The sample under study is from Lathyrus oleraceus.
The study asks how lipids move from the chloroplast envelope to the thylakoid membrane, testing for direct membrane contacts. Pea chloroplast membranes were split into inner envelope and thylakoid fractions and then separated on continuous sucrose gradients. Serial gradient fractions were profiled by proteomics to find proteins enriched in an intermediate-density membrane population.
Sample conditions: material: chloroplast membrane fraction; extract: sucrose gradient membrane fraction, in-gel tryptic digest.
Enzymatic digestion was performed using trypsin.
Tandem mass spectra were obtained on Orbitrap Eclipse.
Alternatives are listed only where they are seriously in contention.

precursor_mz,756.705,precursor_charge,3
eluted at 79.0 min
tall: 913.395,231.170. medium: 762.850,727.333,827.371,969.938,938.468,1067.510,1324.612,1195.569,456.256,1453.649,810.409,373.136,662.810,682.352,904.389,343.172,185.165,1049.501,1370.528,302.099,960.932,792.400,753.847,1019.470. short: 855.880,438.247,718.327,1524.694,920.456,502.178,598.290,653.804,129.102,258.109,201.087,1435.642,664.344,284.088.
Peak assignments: {"b16(2+)": 913.395, "y2": 231.170, "b13(2+)": 762.850, "b12(2+)": 727.333, "b14(2+)": 827.371, "b17(2+)": 969.938, "b8": 938.468, "b9": 1067.510, "b11": 1324.612, "b10": 1195.569, "b4": 456.256, "b12": 1453.649, "b7": 810.409, "internal-AEGD": 373.136, "b11(2+)": 662.810, "b6": 682.352, "b16-18(2+)": 904.389, "b3": 343.172, "b9-18": 1049.501, "internal-EGD": 302.099, "b17-18(2+)": 960.932, "b7-18": 792.400, "b13-18(2+)": 753.847, "b18(2+)": 1019.470, "b15(2+)": 855.880, "b4-18": 438.247, "b12-18(2+)": 718.327, "b13": 1524.694, "b8-18": 920.456, "b10(2+)": 598.290, "b11-18(2+)": 653.804, "internal-EQ": 258.109, "internal-EA": 201.087, "b12-18": 1435.642, "b6-18": 664.344, "internal-EGD-18": 284.088}
Peptide call: EGRLPEQQEQEEAEGDLVLV
Probability correct: 0.99
Other candidates: none found
PTMs: none; Chemical formula: C95H154N26O38; Calculated mass: 2267.0917 Da; Explained intensity: 95%; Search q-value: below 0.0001